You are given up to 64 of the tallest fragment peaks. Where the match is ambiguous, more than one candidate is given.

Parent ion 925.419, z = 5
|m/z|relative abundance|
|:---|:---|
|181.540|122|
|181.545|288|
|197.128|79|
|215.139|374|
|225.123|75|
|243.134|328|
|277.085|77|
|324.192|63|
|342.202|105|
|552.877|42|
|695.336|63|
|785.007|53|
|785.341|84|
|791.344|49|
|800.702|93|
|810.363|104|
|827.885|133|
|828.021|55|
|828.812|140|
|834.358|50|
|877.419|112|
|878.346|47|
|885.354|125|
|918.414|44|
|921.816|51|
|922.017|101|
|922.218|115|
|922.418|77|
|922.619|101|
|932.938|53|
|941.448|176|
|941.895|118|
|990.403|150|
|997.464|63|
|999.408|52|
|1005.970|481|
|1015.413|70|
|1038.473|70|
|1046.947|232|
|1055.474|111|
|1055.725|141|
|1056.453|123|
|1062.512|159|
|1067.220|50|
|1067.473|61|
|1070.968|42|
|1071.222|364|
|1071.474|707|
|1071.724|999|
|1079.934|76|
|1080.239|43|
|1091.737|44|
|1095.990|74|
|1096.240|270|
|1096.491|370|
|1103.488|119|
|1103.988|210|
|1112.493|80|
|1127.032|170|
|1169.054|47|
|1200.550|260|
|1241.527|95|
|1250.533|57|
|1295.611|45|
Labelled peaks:
y6	695.336
y7	810.363
y9	1038.473
y11	1295.611
y14(2+)	827.885
y15(2+)	877.419
y16(2+)	941.448
y17(2+)	1005.970
y18(2+)	1062.512
y19(2+)	1127.032
y20(2+)	1200.550
y20(3+)	800.702
b2	243.134
b3	342.202
b16(2+)	941.895
b17(2+)	999.408
b19(2+)	1112.493
b21(2+)	1250.533
y16-NH3(2+)	932.938
y17-NH3(2+)	997.464
b2-H2O	225.123
b3-H2O	324.192
b17-H2O(2+)	990.403
b18-H2O(2+)	1046.947
b19-H2O(2+)	1103.488
b19-NH3(2+)	1103.988
b21-H2O(2+)	1241.527
a2	215.139
p-H2O(5+)	921.816
p-NH3(5+)	922.017
int(VP)	197.128
int(M[+15.9949]E)	277.085
p-NH3(5+)+i	922.218
p-NH3(5+)+2i	922.418
p-NH3(5+)+3i	922.619
Assignment: EIVPYNM[+15.9949]AHNAEHEAC[+57.0215]DLLM[+15.9949]EIEQVDMLEKDIDENAYAK
Confidence: highly likely, 90%
Runners-up: nothing close
Mods: oxidation on M7, carbamidomethylation on C16 and oxidation on M20; Share of listed intensity explained: 50%; Cleavages seen: 15 of 38; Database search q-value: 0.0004; Source protein: 26S proteasome non-ATPase regulatory subunit 2 (PSMD2, Q13200); Residues whose order the peaks leave open: E1-I2, P4-C16, D26-L28, E29-K30, D31-I32, E34-K39

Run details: The biological material was derived from Homo sapiens. Proteasomes in HCT116 cells with a biotin-tagged RPN11 subunit were crosslinked in situ with SDA and UV light. Crosslinked proteasomes were pulled down and analysed by crosslinking mass spectrometry to map interactions. Crosslinked peptides were enriched by size-exclusion and strong cation exchange fractionation. Sample details: strain: HCT116; material: cells; genotype: RPN11 biotin-TEV tagged knock-in; treatment: in situ SDA UV crosslinking. Protease for the digest: trypsin. For these measurements the instrument was Orbitrap Eclipse.